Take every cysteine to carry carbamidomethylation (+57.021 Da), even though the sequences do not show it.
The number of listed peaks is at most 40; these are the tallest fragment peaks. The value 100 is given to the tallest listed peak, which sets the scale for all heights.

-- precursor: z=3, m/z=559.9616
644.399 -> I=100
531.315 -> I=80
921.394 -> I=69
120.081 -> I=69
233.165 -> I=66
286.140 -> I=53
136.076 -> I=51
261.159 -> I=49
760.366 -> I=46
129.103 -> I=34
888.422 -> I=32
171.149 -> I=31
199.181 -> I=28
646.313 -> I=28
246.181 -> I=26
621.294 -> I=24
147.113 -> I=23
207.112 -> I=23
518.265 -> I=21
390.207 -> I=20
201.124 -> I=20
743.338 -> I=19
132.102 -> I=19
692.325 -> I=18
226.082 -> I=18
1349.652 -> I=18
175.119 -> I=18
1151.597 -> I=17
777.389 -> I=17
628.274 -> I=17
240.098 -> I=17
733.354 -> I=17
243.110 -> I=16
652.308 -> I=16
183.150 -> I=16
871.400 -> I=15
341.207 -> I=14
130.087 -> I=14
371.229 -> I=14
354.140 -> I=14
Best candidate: KAYEEANDLLGDIVK
Confidence: secure, 99%
Chemical formula: C74H120N18O26
Monoisotopic mass: 1676.8621 Da
Matched intensity: 41%
Bonds covered: 7 of 14
Taxon: Sordaria macrospora
Peak annotations: y(1)-18 (129.103) | y(1)-17 (130.087) | imm Y (136.076) | y(1) (147.113) | y(2) (246.181) | internal LGD (286.140) | y(5) (531.315) | b(5) (621.294) | y(6) (644.399) | b(6) (692.325) | b(8) (921.394)

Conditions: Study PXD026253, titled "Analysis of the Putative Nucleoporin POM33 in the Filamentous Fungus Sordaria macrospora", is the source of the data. The sample derives from Sordaria macrospora. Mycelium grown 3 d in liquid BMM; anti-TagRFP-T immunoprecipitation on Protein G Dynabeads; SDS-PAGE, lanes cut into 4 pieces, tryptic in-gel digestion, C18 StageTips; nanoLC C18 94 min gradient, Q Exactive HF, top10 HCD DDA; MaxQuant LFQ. Experimental condition: material: mycelium; medium: biomalt maize medium (BMM), liquid; time: 3 days growth; extract: anti-TagRFP-T pulldown, in-gel tryptic digest. The digesting enzyme was trypsin. Mass spectrometer: Q Exactive HF. The software merged each recognised isotope cluster into one peak at charge 1.